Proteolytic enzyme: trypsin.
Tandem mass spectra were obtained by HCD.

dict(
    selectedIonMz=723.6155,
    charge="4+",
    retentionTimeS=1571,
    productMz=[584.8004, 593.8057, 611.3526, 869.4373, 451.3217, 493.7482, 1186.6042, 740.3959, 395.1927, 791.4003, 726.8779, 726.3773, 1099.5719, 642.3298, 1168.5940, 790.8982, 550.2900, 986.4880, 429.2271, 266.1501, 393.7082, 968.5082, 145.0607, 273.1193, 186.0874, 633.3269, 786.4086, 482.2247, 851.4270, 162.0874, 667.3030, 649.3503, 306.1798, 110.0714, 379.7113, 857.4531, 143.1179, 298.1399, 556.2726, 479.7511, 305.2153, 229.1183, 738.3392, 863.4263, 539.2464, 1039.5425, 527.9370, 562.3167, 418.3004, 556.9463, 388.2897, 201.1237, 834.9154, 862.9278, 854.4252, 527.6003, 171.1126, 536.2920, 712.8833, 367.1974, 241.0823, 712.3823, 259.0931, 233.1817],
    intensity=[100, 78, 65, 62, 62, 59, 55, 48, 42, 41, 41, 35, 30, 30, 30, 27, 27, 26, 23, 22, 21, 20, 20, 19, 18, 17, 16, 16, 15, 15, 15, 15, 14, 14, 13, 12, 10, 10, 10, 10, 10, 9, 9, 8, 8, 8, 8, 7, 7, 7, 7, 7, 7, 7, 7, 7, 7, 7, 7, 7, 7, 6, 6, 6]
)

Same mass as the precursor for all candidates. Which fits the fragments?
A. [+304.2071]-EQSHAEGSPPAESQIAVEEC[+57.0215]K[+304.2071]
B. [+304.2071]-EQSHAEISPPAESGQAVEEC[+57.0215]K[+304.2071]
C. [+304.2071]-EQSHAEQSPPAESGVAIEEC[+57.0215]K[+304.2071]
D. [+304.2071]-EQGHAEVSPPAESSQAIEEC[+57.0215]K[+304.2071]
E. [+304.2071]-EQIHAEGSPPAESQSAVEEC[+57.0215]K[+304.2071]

[+304.2071]-EQSHAEISPPAESGQAVEEC[+57.0215]K[+304.2071] (B).

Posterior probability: 0.99
Explained peaks: immonium H at 110.0714, AV-CO internal at 143.1179, SG internal at 145.0607, AV internal at 171.1126, GQ internal at 186.0874, IS internal at 201.1237, VE internal at 229.1183, EE-H2O internal at 241.0823, EE internal at 259.0931, PPA internal at 266.1501, SGQ internal at 273.1193, PAE internal at 298.1399, whole tag at 305.2153, y(2)++ at 306.1798, b(4)++ at 393.7082, PPAE internal at 395.1927, b(5)++ at 429.2271, y(1)+ at 451.3217, PPAES internal at 482.2247, b(6)++ at 493.7482, PPAESG internal at 539.2464, b(7)++ at 550.2900, b(2)+ at 562.3167, b(8)-H2O++ at 584.8004, b(8)++ at 593.8057, y(2)+ at 611.3526, b(9)-H2O++ at 633.3269, b(9)++ at 642.3298, b(3)+ at 649.3503, b(11)++ at 726.3773, b(11)++ M+1 at 726.8779, y(3)+ at 740.3959, b(4)+ at 786.4086, b(12)++ at 790.8982, b(12)++ M+1 at 791.4003, y(4)-H2O+ at 851.4270, b(5)+ at 857.4531, b(14)++ at 862.9278, b(14)++ M+1 at 863.4263, y(4)+ at 869.4373, y(5)+ at 968.5082, b(6)+ at 986.4880, y(6)+ at 1039.5425, b(7)+ at 1099.5719, b(8)-H2O+ at 1168.5940, b(8)+ at 1186.6042